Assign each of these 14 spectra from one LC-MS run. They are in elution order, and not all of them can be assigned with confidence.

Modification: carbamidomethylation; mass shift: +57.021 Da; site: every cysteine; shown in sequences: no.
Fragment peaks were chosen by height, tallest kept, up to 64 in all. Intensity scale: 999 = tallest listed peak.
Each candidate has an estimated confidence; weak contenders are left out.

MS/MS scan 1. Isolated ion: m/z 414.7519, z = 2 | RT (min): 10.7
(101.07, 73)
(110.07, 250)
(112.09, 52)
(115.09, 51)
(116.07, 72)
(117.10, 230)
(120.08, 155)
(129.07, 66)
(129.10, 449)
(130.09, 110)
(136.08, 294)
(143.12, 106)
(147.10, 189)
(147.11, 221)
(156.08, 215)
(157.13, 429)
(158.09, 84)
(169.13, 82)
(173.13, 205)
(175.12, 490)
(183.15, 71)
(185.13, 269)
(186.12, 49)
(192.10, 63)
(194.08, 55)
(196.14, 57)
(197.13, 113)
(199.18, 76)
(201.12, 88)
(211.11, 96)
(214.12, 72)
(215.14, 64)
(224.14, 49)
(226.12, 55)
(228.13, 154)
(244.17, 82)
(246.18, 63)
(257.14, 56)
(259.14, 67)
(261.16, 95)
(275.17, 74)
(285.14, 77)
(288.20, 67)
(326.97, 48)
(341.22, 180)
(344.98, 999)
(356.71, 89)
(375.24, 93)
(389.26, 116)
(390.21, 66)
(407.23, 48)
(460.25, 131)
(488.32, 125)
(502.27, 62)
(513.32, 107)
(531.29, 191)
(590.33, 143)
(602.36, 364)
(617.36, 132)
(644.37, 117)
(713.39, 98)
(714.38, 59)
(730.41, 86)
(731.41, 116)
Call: ALLAAGANK 65% / ALIAAGANK 20%
Fragment ions for the first candidate: y1-H2O 129.10, y1-NH3 130.09, y1 147.11, a2 157.13, b2 185.13, y2 261.16, y5 460.25, y6 531.29, y7 644.37

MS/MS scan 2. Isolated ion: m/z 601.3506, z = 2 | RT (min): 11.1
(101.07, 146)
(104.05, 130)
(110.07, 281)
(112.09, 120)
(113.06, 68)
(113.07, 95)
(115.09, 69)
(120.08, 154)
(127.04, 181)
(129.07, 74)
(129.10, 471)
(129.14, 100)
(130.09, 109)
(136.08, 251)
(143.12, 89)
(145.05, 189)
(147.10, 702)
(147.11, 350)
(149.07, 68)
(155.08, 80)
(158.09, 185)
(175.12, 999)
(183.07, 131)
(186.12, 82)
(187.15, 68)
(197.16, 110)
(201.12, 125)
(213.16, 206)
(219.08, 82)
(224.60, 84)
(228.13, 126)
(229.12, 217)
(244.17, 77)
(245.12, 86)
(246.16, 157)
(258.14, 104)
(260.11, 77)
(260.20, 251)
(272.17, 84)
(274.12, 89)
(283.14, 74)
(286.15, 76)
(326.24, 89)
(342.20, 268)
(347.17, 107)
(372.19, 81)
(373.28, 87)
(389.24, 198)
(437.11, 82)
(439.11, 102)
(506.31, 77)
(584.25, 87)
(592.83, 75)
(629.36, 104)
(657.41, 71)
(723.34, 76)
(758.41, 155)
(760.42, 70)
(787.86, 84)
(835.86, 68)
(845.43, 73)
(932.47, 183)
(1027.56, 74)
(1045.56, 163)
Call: none found

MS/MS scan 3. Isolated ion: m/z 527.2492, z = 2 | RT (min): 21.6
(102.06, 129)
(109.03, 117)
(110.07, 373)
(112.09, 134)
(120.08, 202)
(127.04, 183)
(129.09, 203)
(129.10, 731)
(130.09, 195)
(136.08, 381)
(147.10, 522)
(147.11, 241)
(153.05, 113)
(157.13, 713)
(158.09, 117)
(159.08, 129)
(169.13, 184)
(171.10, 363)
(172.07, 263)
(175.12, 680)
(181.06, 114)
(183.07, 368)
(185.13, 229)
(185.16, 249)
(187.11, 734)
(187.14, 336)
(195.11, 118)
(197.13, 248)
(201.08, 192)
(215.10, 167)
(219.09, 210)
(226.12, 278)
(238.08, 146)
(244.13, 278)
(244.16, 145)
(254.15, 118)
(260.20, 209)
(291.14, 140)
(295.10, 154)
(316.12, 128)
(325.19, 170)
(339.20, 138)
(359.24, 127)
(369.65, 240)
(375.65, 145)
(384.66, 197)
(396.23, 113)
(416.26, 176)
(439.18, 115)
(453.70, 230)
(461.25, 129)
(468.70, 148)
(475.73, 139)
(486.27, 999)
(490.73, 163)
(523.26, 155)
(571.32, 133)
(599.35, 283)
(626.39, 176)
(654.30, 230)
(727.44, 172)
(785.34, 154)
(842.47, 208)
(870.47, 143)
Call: unassigned

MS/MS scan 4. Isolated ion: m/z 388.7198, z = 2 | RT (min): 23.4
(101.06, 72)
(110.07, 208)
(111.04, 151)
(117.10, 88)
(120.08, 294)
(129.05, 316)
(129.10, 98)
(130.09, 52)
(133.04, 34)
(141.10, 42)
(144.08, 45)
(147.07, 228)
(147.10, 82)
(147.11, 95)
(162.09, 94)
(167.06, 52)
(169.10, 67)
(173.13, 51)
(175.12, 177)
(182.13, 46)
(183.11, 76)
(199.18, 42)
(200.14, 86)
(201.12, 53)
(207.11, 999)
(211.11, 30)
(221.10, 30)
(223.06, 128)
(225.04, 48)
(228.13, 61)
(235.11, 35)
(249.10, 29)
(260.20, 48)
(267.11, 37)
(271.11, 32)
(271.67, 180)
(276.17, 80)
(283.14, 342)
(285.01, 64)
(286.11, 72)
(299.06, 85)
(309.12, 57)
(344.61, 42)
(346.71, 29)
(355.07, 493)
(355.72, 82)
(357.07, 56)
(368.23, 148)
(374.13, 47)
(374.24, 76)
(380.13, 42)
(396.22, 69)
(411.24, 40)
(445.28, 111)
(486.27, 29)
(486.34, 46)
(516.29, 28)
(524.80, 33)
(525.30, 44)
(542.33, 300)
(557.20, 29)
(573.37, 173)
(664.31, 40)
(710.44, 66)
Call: SFPANIK 80%
Fragment ions: imm F 120.08, y1-H2O 129.10, y1-NH3 130.09, y1 147.11, a2 207.11, b2 235.11, y2 260.20, y5 2+ 271.67, PAN internal 283.14, y3 374.24, PANI internal 396.22, y4 445.28, y5 542.33

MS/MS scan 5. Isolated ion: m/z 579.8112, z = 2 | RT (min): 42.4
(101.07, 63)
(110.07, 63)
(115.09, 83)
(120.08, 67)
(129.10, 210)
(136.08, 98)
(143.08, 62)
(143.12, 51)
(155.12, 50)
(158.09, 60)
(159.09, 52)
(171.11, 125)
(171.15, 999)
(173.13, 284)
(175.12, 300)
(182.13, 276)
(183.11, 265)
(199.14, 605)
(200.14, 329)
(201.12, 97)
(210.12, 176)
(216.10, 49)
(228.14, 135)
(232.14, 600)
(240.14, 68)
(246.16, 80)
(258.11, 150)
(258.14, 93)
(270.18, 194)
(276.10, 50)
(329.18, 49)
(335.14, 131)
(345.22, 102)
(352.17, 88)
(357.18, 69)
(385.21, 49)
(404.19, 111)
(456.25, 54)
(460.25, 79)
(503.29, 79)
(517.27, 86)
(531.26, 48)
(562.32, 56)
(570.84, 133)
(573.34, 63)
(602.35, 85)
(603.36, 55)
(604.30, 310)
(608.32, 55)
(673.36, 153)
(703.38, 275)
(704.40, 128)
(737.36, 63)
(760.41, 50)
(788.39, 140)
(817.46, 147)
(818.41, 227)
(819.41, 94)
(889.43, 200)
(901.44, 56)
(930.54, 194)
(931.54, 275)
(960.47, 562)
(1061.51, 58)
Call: VVAAEAVASDAR 70%
Fragment ions: y1-NH3 158.09, a2 171.15, y1 175.12, b2 199.14, VAS-H2O internal 240.14, y2 246.16, VAS internal 258.14, b3 270.18, AVAS internal 329.18, y9 889.43, y10 960.47

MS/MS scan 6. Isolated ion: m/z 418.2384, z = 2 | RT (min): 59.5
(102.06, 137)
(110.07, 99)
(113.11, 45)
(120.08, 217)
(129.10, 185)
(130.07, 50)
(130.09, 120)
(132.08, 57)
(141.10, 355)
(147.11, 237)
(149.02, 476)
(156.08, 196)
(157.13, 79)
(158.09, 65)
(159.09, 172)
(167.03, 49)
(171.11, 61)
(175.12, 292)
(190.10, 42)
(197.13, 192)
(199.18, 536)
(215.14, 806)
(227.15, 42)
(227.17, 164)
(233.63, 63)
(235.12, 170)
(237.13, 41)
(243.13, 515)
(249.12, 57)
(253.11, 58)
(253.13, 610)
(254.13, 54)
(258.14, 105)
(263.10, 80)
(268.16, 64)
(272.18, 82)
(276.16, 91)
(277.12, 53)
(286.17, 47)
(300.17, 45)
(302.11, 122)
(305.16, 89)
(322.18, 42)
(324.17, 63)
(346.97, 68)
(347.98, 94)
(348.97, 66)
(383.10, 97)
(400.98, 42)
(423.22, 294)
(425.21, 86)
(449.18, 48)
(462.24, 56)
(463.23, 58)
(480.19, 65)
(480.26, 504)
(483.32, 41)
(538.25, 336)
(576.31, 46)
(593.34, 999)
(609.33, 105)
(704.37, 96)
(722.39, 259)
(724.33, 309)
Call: LEIGTFR 95%
Modifications: none; Theoretical neutral mass: 834.4600 Da; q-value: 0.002; Protein match: Uncharacterized protein (CHLRE_13g564500v5, A0A2K3CZ84)
Fragment ions: imm E 102.06, imm F 120.08, y1-NH3 158.09, y1 175.12, a2 215.14, b2 243.13, y2-NH3 305.16, y4-H2O 462.24, y4-NH3 463.23, y4 480.26, y5-NH3 576.31, y5 593.34, y6-H2O 704.37, y6 722.39

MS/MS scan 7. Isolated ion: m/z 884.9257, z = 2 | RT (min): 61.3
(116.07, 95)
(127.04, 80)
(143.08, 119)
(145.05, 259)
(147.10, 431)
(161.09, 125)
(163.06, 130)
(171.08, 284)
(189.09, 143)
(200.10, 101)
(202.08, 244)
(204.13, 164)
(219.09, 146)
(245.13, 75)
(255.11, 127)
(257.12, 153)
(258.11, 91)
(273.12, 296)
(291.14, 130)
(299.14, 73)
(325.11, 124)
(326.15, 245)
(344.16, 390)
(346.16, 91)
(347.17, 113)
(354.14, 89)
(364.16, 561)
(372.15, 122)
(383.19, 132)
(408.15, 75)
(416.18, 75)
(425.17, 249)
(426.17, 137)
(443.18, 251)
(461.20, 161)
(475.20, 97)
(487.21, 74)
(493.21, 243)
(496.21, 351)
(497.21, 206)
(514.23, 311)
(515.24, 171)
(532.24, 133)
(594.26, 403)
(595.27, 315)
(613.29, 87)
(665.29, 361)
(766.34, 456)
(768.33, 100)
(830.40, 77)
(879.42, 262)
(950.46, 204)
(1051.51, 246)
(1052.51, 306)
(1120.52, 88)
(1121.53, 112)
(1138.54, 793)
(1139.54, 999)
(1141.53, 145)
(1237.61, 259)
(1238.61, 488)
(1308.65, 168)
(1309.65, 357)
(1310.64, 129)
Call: no confident match

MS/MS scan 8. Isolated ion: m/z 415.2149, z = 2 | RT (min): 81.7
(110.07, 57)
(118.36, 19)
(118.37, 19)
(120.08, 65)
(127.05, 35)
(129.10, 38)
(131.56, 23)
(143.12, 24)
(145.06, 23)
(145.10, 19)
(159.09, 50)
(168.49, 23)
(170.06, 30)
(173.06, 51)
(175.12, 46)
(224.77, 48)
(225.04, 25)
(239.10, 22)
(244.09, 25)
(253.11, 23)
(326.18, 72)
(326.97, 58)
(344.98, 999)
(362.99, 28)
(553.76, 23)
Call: unassigned

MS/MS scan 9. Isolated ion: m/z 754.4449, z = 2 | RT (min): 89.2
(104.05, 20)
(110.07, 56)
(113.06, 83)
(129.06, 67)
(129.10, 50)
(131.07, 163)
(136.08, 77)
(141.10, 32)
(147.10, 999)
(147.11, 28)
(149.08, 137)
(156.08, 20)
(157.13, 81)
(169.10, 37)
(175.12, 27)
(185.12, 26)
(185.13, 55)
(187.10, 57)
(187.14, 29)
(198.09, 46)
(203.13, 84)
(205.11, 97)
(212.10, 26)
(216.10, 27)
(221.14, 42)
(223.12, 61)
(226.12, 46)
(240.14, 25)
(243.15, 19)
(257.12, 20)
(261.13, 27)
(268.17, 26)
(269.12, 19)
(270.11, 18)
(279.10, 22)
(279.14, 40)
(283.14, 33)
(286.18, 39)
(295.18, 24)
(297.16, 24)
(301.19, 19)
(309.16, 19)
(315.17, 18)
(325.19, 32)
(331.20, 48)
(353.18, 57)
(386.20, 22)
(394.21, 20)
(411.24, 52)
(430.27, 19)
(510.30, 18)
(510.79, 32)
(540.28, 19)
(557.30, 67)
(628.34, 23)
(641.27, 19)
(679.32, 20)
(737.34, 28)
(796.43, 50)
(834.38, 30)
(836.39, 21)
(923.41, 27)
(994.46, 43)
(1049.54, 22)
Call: unassigned

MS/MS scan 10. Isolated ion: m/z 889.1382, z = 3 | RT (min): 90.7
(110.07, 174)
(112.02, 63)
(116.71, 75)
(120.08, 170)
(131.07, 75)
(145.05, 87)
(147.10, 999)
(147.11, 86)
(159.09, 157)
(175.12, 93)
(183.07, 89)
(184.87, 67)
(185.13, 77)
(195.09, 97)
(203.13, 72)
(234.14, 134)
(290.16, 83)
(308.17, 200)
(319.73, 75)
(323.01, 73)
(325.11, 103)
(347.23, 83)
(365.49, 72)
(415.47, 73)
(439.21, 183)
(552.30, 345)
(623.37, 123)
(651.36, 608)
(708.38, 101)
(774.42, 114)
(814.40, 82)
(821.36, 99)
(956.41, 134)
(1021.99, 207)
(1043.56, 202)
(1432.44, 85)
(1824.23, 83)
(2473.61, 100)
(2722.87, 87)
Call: unassigned

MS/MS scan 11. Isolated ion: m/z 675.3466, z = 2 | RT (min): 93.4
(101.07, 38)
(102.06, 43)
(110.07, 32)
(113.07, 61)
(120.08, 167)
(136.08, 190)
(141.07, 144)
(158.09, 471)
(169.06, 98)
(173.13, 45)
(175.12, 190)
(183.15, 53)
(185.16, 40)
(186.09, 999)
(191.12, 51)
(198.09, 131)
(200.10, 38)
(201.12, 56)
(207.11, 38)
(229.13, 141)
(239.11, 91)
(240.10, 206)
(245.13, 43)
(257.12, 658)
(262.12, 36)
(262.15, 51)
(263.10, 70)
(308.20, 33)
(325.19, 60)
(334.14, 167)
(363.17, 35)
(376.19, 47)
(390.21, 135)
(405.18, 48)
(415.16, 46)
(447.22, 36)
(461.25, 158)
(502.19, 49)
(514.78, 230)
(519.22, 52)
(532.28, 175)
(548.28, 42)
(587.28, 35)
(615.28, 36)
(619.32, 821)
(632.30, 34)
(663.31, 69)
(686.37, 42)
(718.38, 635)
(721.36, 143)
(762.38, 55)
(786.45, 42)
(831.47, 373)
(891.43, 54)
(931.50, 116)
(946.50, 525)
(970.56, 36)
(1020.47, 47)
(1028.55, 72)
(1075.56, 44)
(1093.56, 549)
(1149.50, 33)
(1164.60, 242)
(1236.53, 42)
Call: none found

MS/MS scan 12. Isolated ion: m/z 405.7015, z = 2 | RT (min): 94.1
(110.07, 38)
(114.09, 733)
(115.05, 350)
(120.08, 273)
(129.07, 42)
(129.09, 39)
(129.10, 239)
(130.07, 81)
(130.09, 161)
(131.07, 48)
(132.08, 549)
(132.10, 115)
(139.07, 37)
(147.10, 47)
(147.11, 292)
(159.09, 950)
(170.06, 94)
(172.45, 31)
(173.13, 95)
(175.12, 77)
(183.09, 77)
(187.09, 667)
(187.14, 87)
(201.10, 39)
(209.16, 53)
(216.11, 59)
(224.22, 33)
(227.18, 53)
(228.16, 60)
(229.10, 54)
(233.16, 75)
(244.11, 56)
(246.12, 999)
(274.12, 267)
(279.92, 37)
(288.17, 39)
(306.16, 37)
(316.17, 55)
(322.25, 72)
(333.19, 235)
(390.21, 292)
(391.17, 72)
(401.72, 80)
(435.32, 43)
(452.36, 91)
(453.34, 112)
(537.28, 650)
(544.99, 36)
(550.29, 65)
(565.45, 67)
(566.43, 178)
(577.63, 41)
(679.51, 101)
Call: unassigned

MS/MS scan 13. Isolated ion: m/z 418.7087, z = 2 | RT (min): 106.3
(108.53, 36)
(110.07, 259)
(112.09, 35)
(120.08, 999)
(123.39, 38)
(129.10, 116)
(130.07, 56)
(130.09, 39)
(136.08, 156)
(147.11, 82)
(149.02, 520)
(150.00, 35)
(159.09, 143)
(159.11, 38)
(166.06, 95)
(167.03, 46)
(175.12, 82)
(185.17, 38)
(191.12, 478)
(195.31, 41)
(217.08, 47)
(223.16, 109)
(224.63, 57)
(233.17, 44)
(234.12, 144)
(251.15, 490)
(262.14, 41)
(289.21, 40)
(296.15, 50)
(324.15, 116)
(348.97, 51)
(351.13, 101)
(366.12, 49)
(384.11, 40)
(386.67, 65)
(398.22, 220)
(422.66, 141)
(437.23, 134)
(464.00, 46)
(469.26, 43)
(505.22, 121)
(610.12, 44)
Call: unknown

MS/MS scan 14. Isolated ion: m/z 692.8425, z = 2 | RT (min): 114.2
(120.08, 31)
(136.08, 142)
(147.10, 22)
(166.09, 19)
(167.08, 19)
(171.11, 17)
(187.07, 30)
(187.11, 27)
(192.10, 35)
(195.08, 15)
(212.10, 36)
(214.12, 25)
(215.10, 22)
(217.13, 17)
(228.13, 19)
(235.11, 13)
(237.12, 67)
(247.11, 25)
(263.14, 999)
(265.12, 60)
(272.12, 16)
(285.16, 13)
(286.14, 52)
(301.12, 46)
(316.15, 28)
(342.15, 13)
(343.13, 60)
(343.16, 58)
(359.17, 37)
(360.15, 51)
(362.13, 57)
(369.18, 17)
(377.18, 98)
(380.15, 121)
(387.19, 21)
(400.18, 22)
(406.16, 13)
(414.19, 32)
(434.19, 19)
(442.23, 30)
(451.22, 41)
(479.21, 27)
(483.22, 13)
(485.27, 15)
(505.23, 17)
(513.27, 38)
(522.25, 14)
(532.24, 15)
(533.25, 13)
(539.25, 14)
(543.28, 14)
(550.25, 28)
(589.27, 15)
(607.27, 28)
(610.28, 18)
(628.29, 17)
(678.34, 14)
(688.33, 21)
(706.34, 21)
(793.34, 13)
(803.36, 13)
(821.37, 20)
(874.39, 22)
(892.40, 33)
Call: unknown

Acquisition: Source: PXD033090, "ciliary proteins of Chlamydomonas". Sample: Chlamydomonas reinhardtii. Sample conditions: strain: 21gr (CC-1690, mt+); genotype: wild type; material: cilia. Enzyme: trypsin. Mass spectrometer Q Exactive HF, fragmentation HCD.